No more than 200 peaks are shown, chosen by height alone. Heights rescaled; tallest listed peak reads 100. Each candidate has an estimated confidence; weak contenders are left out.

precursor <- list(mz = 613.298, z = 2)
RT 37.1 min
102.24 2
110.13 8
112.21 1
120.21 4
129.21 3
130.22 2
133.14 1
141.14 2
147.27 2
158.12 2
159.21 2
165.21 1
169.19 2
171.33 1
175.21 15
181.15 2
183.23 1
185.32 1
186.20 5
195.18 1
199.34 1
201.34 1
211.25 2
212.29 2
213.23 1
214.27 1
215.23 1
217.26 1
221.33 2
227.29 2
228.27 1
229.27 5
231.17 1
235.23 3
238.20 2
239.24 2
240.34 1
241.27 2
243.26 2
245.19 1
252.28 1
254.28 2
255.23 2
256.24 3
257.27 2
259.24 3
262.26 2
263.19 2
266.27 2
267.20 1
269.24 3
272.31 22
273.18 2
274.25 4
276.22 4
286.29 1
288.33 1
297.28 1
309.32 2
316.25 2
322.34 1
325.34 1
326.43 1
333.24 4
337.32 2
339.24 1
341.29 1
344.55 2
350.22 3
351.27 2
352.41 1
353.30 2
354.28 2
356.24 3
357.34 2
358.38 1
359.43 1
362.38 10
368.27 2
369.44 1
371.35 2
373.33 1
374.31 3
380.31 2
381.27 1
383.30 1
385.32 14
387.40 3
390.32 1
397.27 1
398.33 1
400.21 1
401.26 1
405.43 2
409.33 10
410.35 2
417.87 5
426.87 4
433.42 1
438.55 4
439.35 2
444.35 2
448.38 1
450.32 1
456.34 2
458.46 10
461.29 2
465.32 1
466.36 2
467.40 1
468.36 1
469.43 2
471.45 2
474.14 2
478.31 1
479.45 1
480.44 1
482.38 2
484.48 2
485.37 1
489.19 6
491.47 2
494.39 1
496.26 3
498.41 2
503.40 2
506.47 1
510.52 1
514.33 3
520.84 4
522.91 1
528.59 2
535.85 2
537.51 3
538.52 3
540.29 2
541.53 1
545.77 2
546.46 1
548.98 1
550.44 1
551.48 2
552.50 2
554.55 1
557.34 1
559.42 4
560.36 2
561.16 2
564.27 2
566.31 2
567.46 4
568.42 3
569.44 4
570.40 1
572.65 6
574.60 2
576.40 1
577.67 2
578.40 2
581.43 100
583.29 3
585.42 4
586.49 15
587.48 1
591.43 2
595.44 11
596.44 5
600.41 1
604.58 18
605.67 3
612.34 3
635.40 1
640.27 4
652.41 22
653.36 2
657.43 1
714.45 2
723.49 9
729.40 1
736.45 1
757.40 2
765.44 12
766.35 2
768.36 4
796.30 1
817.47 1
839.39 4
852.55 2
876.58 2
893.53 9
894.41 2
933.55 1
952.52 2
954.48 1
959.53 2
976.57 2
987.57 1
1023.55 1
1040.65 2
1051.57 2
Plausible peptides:
#1 ANM[+15.9949]QLGWHPR, almost certain
Elemental formula: C53H80N18O14S
Monoisotopic mass: 1224.5822 Da
Order not shown by the fragments: A1-N2
Annotation: 110.13 (immonium H); 175.21 (y1); 186.20 (b2); 272.31 (y2); 333.24 (b3); 409.33 (y3); 410.35 (y3 isotope); 461.29 (b4); 595.44 (y4); 596.44 (y4 isotope); 604.58 (precursor-H2O²⁺); 652.41 (y5); 653.36 (y5 isotope); 765.44 (y6); 766.35 (y6 isotope); 876.58 (y7-NH3); 893.53 (y7); 894.41 (y7 isotope)

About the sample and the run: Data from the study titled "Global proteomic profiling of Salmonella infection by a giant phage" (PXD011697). Material from Salmonella phage SPN3US was analysed. Conditions of this sample: material: cells; medium: M9CA medium with glucose. Protease for the digest: trypsin. The peptides were measured on Orbitrap Fusion Lumos. Fragment masses are of low resolution, good to about 0.5 m/z.